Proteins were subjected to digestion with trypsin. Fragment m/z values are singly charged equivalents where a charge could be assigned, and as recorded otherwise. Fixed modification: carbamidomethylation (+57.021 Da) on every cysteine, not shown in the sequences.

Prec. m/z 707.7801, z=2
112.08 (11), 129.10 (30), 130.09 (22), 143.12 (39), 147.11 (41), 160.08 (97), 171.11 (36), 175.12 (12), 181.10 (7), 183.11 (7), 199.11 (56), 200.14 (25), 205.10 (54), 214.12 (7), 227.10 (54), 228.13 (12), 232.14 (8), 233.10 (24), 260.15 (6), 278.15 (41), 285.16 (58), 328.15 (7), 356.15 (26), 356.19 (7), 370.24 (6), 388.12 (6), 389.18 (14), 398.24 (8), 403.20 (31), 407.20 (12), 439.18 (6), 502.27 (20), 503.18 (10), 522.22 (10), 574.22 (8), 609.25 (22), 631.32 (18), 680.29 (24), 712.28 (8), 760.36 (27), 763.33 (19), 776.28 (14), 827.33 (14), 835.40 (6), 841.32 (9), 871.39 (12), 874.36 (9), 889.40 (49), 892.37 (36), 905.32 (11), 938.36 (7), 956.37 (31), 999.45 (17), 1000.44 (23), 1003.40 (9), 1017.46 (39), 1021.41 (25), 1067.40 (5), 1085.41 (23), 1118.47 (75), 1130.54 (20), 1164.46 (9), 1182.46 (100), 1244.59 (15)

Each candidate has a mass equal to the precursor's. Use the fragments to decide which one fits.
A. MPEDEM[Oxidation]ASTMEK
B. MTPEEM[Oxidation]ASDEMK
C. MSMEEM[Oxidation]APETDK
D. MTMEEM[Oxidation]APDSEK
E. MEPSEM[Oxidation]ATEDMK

Candidate B, MTPEEM[Oxidation]ASDEMK. Per candidate, the matched b and y ions number 2 for A, 11 for B, 1 for C, 3 for D and 4 for E.

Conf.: very strong, 99%
Fragment matches: y1-H2O at 129.10, y1-NH3 at 130.09, y1 at 147.11, a2 at 205.10, b2 at 233.10, y2 at 278.15, internal TPE at 328.15, internal PEE at 356.15, y3-H2O at 389.18, y3 at 407.20, internal PEEM[Oxidation] at 503.18, y4 at 522.22, internal PEEM[Oxidation]A at 574.22, y5 at 609.25, y6 at 680.29, y7-CH4SO at 763.33, y7 at 827.33, y8-CH4SO at 892.37, y8-H2O at 938.36, y8 at 956.37, y9-CH4SO at 1021.41, y9-H2O at 1067.40, y9 at 1085.41, y10-CH4SO at 1118.47, y10-H2O at 1164.46, y10 at 1182.46